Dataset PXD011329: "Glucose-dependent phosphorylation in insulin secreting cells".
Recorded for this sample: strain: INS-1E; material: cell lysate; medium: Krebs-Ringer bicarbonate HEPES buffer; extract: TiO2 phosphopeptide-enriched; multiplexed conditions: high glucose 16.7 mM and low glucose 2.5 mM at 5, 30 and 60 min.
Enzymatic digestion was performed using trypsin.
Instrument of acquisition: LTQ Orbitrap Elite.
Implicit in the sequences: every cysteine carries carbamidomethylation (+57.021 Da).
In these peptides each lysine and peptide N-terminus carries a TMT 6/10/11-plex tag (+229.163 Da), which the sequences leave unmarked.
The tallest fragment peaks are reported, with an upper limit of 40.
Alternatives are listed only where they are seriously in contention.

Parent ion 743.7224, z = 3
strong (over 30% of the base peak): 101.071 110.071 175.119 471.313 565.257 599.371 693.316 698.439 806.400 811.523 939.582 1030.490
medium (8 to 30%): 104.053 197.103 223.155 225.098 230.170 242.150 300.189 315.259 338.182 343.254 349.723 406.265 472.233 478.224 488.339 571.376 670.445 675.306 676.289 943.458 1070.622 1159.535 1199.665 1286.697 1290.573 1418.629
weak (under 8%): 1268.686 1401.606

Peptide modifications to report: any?
The answer is no.

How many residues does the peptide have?
The peptide is 17 residues long.

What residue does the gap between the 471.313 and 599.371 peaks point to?
Observed 128.058, residue mass 128.059, matched to glutamine (Q).

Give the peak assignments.
  175.119 y_1 +R
  478.224 y_4 +TSD
  565.257 y_5 +S
  693.316 y_6 +Q
  806.400 y_7 +I
  943.458 y_8 +H
  472.233 y_8^2
  1030.490 y_9 +S
  1159.535 y_10 +E
  1290.573 y_11 +M
  1418.629 y_12 +Q
  343.254 b_1 +L
  471.313 b_2 +Q
  599.371 b_3 +Q
  698.439 b_4 +V
  811.523 b_5 +L
  939.582 b_6 +Q
  1070.622 b_7 +M
  1199.665 b_8 +E
  1286.697 b_9 +S
  675.306 y_6-18
  676.289 y_6-17
  1401.606 y_12-17
  1268.686 b_9-18
  315.259 a_1
  571.376 a_3
  670.445 a_4
  197.103 int SH-28
  225.098 int SH
  242.150 int LQ
  338.182 int SHI
  101.071 imm. Q
  104.053 imm. M
  110.071 imm. H
  230.170 intact tag

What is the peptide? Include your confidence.
LQQVLQMESHIQSTSDR
Chance of being right: 99%
Lower-ranked matches: none

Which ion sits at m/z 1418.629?
The ion at m/z 1418.629 is y_12, corresponding to the last 12 residues (QMESHIQSTSDR), charge 1+.

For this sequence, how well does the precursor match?
Theory gives m/z 743.7213; the error is then +1.4 ppm.

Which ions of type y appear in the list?
y1, y4, y5, y6, y7, y8, y9, y10, y11 and y12.